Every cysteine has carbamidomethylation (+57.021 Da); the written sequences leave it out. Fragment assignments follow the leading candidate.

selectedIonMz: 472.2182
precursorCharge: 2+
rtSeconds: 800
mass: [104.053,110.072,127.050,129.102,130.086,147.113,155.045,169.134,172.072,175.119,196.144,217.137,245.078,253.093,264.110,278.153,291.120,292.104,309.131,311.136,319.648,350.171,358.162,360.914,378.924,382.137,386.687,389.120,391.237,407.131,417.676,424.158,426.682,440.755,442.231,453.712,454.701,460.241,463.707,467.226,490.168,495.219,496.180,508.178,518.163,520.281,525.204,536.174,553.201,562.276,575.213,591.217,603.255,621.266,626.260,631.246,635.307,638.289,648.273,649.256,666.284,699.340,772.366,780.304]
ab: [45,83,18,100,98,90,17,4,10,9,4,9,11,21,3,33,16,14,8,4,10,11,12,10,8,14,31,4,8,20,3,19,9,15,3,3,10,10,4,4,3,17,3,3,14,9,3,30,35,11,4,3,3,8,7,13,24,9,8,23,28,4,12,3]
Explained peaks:
104.053  immonium M
110.072  immonium H
129.102  y1-H2O
130.086  y1-NH3
147.113  y1
155.045  b2-NH3
172.072  b2
245.078  DE internal
253.093  HD internal
278.153  y2
291.120  b3-H2O
292.104  b3-NH3
309.131  b3
358.162  DEL internal
382.137  HDE internal
386.687  y6++
391.237  y3
407.131  b4-NH3
424.158  b4
463.707  parent-NH3++
495.219  HDEL internal
496.180  NHDE internal
520.281  y4
525.204  a5
536.174  b5-NH3
553.201  b5
635.307  y5
638.289  a6
648.273  b6-H2O
649.256  b6-NH3
666.284  b6
772.366  y6
780.304  b7-NH3
Peptide matches:
* GNHDELMK (prob. 0.99)
Modified residues: none; Formula: C38H62N12O14S; Monoisotopic mass: 942.4229 Da; Precursor error: -1.1 ppm; Intensity explained: 79%; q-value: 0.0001; Source protein: ATP-dependent translocase ABCB1 (ABCB1, P08183); Taxon: Homo sapiens; Measured neutral mass: 942.422 Da

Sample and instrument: Taxonomy: Homo sapiens. The sample was digested using trypsin. Fragmentation was carried out by HCD, with Q Exactive HF as the instrument.